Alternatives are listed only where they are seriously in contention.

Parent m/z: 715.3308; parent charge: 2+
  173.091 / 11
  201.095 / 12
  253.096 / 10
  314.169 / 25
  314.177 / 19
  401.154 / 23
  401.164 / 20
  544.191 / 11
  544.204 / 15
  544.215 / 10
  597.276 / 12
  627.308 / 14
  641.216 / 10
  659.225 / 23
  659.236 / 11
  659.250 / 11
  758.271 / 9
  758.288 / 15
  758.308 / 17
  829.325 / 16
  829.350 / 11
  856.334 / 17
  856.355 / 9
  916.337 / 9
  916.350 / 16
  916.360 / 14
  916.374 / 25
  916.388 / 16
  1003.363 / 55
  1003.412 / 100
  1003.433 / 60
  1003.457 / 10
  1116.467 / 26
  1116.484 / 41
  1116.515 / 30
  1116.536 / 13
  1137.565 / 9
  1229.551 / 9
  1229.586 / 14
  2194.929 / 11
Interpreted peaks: 544.204 [y5+] | 659.225 [y6+ +D] | 758.288 [y7+ +V] | 829.325 [y8+ +A] | 916.360 [y9+ +S] | 1003.412 [y10+ +S] | 1116.484 [y11+ +L] | 1229.551 [y12+ +L] | 201.095 [b2+ +EA] | 314.169 [b3+ +L] | 641.216 [y6-H2O+] | 173.091 [a2+]
Sequences that fit:
1. EALLSSAVDHGSDE (prob. 99%)
Monoisotopic mass: 1428.6369 Da | Explained intensity: 37% | Cleavages seen: 8 of 13 | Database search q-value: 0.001 | Organism: Homo sapiens | Measured neutral mass: 1428.647 Da | Residues the ladder does not order: E1-A2, H10-E14

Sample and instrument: Origin (species): Homo sapiens. Sample details: run type: fraction series; strain: IHW09060; material: HLA-homozygous B lymphoblastoid cells; medium: RPMI with 15% fetal bovine serum and sodium pyruvate; extract: HLA-DQ-bound peptides (SPVL3 antibody affinity eluate); fraction: RP-HPLC fraction 18. The peptides under study were measured in the absence of a protease digestion step. Source instrument: TripleTOF 5600.